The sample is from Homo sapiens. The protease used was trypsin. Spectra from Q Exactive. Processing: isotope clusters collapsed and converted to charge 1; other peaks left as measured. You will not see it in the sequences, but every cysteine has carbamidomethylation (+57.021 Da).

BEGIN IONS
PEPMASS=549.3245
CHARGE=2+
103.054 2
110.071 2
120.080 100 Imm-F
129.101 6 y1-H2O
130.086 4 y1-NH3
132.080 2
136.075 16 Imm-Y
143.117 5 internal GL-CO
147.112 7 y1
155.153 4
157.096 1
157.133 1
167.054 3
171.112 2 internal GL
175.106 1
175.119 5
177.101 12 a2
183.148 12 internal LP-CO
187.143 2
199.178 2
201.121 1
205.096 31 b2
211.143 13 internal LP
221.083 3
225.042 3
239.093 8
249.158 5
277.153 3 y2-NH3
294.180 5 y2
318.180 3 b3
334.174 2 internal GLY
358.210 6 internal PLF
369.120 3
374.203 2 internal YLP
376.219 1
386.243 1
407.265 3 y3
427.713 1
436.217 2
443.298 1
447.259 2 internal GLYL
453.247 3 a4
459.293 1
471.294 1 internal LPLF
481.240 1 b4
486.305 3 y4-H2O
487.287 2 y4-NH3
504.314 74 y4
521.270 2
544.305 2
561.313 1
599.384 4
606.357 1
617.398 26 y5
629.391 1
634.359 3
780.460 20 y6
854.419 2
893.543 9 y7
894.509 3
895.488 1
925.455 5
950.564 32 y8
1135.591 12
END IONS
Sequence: FGLYLPLFK, probability 0.99
Formula: C58H84N10O11
Monoisotopic mass: 1096.6321 Da
Mass error: +2.1 ppm
From protein: Electrogenic aspartate/glutamate antiporter SLC25A13, mitochondrial (SLC25A13, Q9UJS0)
Location: 654-662
Taxon: Homo sapiens
Stretches of unproven order: none